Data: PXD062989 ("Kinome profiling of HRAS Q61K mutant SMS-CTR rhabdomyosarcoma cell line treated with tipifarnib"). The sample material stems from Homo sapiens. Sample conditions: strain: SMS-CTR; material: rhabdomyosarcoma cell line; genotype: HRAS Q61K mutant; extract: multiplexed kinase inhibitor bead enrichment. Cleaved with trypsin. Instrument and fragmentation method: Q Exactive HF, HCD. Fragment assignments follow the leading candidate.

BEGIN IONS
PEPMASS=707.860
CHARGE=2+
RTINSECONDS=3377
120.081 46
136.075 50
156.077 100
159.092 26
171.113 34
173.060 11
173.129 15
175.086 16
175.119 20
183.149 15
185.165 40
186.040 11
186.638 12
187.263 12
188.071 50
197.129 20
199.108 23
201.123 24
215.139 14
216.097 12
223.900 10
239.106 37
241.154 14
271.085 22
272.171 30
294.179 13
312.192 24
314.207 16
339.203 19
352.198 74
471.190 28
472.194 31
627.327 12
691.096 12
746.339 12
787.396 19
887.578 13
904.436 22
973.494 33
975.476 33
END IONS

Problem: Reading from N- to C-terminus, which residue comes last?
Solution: Histidine (H)

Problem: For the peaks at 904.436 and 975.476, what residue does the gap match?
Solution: The match is alanine (A): gap 71.040, residue mass 71.037.

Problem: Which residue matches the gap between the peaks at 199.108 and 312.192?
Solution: Observed difference: 113.084. Matching residue: leucine or isoleucine (L/I). Residue mass: 113.084.

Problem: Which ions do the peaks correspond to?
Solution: y1 156.077; y3 352.198; y6 627.327; y9 904.436; y10 975.476; b2 199.108; b3 312.192; b3-H2O 294.179; a2 171.113; internal-PV 197.129; internal-PIQ 339.203; imm. F 120.081; imm. Y 136.075

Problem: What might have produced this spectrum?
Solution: TPIQAGGYGAFPVH
Reliability: 0.99

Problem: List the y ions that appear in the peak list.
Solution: y1, y3, y6, y9 and y10.

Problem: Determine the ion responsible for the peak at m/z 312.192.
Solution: At m/z 312.192: b3, corresponding to the first 3 residues (TPI), charge 1+.

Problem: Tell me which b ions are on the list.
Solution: b2 and b3.